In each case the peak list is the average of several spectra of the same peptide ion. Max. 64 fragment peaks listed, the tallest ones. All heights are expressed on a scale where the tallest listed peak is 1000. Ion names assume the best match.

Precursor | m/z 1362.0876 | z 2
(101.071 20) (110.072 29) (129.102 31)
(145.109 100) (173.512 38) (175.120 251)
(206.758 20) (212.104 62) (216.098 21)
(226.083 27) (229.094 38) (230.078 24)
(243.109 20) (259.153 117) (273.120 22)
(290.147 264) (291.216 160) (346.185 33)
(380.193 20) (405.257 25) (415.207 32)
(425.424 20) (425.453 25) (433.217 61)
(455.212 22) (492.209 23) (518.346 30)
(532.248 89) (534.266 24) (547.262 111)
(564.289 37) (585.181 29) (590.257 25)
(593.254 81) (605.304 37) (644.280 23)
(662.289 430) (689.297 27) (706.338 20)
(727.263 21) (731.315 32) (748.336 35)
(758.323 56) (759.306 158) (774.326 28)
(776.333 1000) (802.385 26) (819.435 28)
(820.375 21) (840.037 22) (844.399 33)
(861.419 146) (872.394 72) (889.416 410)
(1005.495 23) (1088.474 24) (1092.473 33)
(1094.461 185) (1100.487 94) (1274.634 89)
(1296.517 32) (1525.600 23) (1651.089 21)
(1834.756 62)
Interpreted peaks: y1 175.120 | y2 290.147 | y4 492.209 | y5 593.254 | y6 706.338 | y7 820.375 | y9 1094.461 | y11 1296.517 | y16 1834.756 | b1 259.153 | b2 346.185 | b3 433.217 | b4 547.262 | b5 662.289 | b6 776.333 | b7 889.416 | y2-NH3 273.120 | b3-H2O 415.207 | b5-H2O 644.280 | b6-H2O 758.323 | b6-NH3 759.306 | b7-NH3 872.394 | a6 748.336 | a7 861.419 | int. PN 212.104 | int. NN 229.094 | int. ND 230.078 | tag ion 145.109
What it could be: {"(itraq4)-NSSNDNIPNVNNSDNC(cam)NLTSDDR": "secure, 99%"}
Molecular formula: C101[13C]3H167N36[15N]O47S | Monoisotopic mass: 2722.1607 Da | Intensity explained: 75% | Backbone bonds with an ion: 15 of 22

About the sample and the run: In terms of species, the sample is from Plasmodium falciparum. Fragmentation by HCD.